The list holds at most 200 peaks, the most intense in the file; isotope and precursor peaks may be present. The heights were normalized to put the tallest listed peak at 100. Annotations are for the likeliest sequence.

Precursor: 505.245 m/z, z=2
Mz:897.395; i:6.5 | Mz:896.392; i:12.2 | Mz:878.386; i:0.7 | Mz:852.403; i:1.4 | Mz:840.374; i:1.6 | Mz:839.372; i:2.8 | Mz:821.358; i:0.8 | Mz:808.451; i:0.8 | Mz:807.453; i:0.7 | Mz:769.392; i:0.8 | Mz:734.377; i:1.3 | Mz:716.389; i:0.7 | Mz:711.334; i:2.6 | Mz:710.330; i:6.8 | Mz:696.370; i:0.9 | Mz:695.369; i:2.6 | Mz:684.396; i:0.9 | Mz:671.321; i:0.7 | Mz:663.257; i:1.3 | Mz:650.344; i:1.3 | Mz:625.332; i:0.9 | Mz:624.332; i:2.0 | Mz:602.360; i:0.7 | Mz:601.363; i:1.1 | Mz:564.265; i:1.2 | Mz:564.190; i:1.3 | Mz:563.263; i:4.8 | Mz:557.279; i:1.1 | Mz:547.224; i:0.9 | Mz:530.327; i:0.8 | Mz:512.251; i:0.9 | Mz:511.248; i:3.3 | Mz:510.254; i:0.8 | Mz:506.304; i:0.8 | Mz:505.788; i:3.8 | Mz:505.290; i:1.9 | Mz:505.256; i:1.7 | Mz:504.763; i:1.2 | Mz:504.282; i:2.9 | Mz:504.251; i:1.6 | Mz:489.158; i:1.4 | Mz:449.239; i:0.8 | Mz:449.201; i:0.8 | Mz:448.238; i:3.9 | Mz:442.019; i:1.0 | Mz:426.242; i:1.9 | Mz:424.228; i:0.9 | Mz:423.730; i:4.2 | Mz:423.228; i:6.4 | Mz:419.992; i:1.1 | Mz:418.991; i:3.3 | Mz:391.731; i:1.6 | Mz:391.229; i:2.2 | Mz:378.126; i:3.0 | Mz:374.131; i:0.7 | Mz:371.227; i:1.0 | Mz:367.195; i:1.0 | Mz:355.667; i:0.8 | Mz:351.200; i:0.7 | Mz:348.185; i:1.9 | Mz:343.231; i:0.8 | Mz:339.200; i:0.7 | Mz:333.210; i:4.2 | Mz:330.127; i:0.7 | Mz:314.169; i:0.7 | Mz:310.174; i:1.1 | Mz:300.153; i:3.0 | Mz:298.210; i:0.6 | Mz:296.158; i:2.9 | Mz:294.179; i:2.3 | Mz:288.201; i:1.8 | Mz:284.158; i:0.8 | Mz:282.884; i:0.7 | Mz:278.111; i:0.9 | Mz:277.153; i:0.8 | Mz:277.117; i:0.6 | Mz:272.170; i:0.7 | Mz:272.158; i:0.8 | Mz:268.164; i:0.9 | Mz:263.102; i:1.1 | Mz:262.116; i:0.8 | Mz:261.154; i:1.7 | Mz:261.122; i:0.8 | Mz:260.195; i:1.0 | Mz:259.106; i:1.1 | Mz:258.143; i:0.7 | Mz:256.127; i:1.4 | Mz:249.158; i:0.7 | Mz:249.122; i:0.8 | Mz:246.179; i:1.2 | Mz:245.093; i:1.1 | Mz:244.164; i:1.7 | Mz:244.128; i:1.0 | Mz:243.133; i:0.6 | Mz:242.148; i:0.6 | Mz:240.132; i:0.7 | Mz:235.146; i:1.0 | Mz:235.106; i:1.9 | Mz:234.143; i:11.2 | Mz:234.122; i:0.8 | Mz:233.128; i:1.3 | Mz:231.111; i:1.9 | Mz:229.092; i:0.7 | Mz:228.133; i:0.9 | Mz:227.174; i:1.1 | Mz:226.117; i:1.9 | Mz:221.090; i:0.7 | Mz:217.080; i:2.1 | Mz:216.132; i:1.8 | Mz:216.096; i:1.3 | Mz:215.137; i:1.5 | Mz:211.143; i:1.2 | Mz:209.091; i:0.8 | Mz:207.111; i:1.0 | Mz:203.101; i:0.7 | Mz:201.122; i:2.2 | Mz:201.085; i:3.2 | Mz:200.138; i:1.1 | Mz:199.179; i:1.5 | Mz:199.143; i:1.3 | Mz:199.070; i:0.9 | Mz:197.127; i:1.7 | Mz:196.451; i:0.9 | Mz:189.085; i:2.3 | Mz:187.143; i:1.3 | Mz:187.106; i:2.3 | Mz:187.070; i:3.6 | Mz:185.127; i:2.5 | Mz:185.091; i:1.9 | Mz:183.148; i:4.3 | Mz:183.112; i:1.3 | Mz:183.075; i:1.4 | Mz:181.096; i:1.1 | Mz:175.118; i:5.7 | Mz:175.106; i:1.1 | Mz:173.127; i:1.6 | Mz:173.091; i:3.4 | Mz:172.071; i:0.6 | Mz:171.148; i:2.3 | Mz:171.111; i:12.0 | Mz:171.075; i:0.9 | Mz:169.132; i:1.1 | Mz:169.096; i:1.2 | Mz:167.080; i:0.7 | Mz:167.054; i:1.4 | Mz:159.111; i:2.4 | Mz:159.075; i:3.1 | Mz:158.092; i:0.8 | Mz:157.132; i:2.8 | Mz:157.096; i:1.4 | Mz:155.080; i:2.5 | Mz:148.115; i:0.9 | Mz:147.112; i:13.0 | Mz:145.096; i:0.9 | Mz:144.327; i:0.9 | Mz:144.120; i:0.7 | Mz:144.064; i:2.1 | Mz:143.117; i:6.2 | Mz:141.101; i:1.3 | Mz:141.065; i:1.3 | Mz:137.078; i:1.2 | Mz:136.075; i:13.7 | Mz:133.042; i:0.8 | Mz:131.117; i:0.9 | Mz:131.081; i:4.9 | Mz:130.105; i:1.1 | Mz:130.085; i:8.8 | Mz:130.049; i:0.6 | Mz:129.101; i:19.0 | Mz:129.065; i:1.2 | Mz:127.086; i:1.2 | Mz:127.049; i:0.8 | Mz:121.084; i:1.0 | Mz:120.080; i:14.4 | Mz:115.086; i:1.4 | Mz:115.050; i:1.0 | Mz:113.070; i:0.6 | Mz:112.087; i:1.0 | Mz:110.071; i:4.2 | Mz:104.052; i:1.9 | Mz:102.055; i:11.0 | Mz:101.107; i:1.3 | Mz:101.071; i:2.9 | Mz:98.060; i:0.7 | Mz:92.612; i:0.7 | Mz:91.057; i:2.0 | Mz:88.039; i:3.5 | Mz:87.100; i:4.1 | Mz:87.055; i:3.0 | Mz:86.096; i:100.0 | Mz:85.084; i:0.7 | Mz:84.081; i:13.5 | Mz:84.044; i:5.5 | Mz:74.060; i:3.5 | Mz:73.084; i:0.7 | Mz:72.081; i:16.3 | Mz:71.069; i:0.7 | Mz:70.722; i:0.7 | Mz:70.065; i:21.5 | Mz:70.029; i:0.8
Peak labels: L/I immonium (86.096), y1-H2O (129.101), V immonium (72.081), F immonium (120.080), K-NH3 immonium (84.081), y1 (147.112), y8 (896.392), b2 (171.111), y2 (234.143), E immonium (102.055), y1-NH3 (130.085), y6 (710.330), y8 isotope (897.395), a2 (143.117), E-H2O immonium (84.044), y5 (563.263), y3 (333.210), L/I immonium isotope (87.100), y4 (448.238), int GE (187.070), D immonium (88.039), int GE-CO (159.075), int FDD (378.126), b3 (300.153), y7 (839.372), y6 isotope (711.334), int VS-CO (159.111), int VS (187.106), int FD-CO (235.106), y2-H2O (216.132), y7 isotope (840.374), K immonium (101.107), int VS-H2O (169.096), y5 isotope (564.265), y1-H2O isotope (130.105), int FD (263.102), int EF-H2O (259.106), y2 isotope (235.146), F immonium isotope (121.084), y1 isotope (148.115), y4 isotope (449.239), a3 (272.158), y6^2+ (355.667), int EF-CO (249.122), y7-H2O (821.358), V immonium isotope (73.084), y8-H2O (878.386), K-NH3 immonium isotope (85.084), a2 isotope (144.120), int DDV (330.127), int EF (277.117)
Sequence: LGEFDDVSK (99%)
PTMs: none
Formula: C44H68N10O17
Matched intensity: 56%
Bond coverage: 8 of 8
Observed mass: 1008.475 Da

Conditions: The sample material stems from Sparus aurata. Sample details: material: skin mucus; treatment: hypoxia. The digestion used trypsin. Instrument = Q Exactive.